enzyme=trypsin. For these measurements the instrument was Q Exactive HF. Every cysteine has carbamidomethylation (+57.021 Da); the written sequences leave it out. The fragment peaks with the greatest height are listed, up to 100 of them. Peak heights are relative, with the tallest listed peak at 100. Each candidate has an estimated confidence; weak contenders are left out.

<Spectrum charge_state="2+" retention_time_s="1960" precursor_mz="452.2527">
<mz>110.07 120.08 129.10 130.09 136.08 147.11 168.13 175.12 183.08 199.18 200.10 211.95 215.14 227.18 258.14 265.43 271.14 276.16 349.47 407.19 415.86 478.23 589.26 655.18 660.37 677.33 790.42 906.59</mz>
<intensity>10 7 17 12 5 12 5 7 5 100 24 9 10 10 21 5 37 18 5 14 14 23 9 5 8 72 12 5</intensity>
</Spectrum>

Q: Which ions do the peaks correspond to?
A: 147.11: y1+ +K, 276.16: y2+ +E, 407.19: y3+ +M, 478.23: y4+ +A, 677.33: y6+ +AQ, 790.42: y7+ +I, 227.18: b2+ +LI, 129.10: y1-H2O+, 130.09: y1-NH3+, 258.14: y2-H2O+, 589.26: y5-NH3+, 199.18: a2+, 200.10: internal-AQ, 271.14: internal-AQA

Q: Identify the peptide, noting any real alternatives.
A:
* LIAQAMEK (prob. 0.99)